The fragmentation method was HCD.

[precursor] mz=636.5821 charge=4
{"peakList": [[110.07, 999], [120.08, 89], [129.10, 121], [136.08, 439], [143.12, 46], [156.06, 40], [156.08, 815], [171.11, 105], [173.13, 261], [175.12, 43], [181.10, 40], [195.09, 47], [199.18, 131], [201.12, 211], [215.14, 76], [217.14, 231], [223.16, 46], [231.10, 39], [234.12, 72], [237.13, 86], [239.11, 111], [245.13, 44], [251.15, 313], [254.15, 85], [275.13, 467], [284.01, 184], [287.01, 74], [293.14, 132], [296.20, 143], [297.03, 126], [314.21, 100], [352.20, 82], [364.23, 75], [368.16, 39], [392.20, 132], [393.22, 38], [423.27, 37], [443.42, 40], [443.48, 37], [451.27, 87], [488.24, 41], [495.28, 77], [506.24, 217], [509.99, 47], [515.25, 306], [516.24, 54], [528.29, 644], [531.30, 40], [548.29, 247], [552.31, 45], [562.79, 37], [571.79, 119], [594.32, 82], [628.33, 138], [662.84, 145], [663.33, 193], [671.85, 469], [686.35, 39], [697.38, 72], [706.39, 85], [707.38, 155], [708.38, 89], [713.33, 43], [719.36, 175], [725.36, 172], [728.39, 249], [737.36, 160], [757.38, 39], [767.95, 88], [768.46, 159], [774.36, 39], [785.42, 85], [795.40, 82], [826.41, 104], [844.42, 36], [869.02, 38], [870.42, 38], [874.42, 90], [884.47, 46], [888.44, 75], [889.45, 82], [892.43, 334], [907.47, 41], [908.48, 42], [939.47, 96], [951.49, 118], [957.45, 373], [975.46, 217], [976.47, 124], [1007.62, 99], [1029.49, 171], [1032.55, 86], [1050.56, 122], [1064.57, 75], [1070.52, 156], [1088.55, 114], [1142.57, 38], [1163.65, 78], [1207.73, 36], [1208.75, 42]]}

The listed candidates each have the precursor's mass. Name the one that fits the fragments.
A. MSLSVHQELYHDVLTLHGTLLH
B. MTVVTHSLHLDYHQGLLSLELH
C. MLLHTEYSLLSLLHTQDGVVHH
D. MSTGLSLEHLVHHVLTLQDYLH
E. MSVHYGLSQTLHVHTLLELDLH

MLLHTEYSLLSLLHTQDGVVHH, listed as C. How many b and y ions does each candidate match? 2 for A, 1 for B, 20 for C, 2 for D and 1 for E.

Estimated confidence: 99%
Peak labels: 156.08 [y1]; 293.14 [y2]; 392.20 [y3]; 548.29 [y5]; 663.33 [y6]; 892.43 [y8]; 1029.49 [y9]; 515.25 [y9++]; 1142.57 [y10]; 571.79 [y10++]; 628.33 [y11++]; 671.85 [y12++]; 728.39 [y13++]; 245.13 [b2]; 495.28 [b4]; 725.36 [b6]; 888.44 [b7]; 975.46 [b8]; 488.24 [b8++]; 1088.55 [b9]; 275.13 [y2-H2O]; 774.36 [y7-NH3]; 874.42 [y8-H2O]; 506.24 [y9-H2O++]; 562.79 [y10-H2O++]; 662.84 [y12-H2O++]; 870.42 [b7-H2O]; 957.45 [b8-H2O]; 1070.52 [b9-H2O]; 217.14 [a2]; 173.13 [int SL-CO]; 201.12 [int SL]; 223.16 [int LH-CO]; 231.10 [int TE]; 237.13 [int VH]; 239.11 [int HT]; 251.15 [int LH]; 296.20 [int SLL-H2O]; 314.21 [int SLL]; 352.20 [int LHT]; 364.23 [int LLH]; 368.16 [int HTE]; 451.27 [int SLLH]; 110.07 [immonium H]; 136.08 [immonium Y]; 889.45 [b7 13C]